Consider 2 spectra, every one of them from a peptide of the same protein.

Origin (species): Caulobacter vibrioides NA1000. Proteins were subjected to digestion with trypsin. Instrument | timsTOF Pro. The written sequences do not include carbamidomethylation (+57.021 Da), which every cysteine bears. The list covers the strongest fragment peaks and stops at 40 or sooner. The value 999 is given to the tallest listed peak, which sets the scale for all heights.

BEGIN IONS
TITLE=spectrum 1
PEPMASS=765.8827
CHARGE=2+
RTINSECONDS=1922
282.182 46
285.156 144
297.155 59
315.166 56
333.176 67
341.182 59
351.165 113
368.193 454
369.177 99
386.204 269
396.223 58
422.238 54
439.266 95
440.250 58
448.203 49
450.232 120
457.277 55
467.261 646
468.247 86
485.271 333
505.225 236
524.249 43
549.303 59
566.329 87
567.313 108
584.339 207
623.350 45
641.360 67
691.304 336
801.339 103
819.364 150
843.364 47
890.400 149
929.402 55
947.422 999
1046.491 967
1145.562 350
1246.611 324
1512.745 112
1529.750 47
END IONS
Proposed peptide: ANVTVVGAQWGDEGK (almost certain, 99%)
Fragment matches: 947.422 -> y9, 1046.491 -> y10, 467.261 -> b5-H2O, 368.193 -> b4-H2O, 1145.562 -> y11, 691.304 -> y6, 485.271 -> b5, 1246.611 -> y12, 386.204 -> b4, 505.225 -> y5, 584.339 -> b6, 819.364 -> y7, 890.400 -> y8, 285.156 -> b3, 567.313 -> b6-NH3, 369.177 -> b4-NH3, 566.329 -> b6-H2O, 468.247 -> b5-NH3, 333.176 -> y3, 641.360 -> b7, 315.166 -> y3-H2O, 457.277 -> a5, 448.203 -> y4, 623.350 -> b7-H2O

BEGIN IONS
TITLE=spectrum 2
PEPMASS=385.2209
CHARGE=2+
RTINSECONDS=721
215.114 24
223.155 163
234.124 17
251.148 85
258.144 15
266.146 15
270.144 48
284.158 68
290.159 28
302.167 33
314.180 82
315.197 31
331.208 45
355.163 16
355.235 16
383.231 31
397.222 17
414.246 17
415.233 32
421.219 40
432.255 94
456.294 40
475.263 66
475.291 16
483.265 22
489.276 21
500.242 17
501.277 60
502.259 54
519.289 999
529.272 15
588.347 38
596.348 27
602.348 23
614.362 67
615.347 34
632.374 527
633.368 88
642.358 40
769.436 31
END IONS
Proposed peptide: HLSTVGR (almost certain, 99%)
Fragment matches: 519.289 -> y5, 632.374 -> y6, 223.155 -> a2, 432.255 -> y4, 251.148 -> b2, 314.180 -> y3-NH3, 614.362 -> y6-H2O, 501.277 -> y5-H2O, 502.259 -> y5-NH3, 331.208 -> y3, 421.219 -> b4-H2O, 615.347 -> y6-NH3, 415.233 -> y4-NH3, 215.114 -> y2-NH3, 414.246 -> y4-H2O, 258.144 -> int(TVG)

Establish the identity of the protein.
Adenylosuccinate synthetase (purA, B8H3C9).

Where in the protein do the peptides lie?
ANVTVVGAQWGDEGK (2-16), HLSTVGR (287-293).

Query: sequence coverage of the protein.
22 of 428 residues, which is 5%.